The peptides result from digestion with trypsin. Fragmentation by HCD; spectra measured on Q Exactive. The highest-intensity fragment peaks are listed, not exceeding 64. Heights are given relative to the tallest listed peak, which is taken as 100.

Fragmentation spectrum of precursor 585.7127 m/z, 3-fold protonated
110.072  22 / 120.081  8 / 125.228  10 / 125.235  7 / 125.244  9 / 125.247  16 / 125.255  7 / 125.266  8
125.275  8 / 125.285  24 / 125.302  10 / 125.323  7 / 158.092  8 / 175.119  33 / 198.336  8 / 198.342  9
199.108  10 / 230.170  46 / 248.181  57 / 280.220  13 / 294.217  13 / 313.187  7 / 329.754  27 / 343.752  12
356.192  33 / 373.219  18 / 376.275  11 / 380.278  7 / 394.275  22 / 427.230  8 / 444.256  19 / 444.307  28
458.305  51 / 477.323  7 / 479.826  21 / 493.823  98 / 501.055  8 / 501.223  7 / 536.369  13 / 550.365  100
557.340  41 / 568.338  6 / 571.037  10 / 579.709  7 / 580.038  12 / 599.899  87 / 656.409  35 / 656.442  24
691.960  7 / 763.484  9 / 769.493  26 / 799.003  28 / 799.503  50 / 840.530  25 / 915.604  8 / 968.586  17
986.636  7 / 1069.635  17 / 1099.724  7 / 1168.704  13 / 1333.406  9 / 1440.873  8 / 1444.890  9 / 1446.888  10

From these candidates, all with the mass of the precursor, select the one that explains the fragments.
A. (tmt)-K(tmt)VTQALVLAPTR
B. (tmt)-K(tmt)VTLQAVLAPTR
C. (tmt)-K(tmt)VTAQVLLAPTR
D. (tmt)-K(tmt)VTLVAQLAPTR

A

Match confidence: firm
Identified fragments: y1-17 = 158.09 | y1 = 175.12 | int. PT = 199.11 | tag ion = 230.17 | b1^2 = 294.22 | int. QAL = 313.19 | b2^2 = 343.75 | y3-17 = 356.19 | y3 = 373.22 | b3^2 = 394.28 | y4-17 = 427.23 | y4 = 444.26 | b4^2 = 458.31 | b5^2 = 493.82 | b6^2 = 550.37 | y5 = 557.34 | precursor-18^3 = 579.71 | precursor-17^3 = 580.04 | b7^2 = 599.90 | y6 = 656.41 | b8^2 = 656.44 | b9^2 = 691.96 | y7 = 769.49 | y8 = 840.53 | b4 = 915.60 | y9 = 968.59 | b5 = 986.64 | y10 = 1069.64 | b6 = 1099.72 | y11 = 1168.70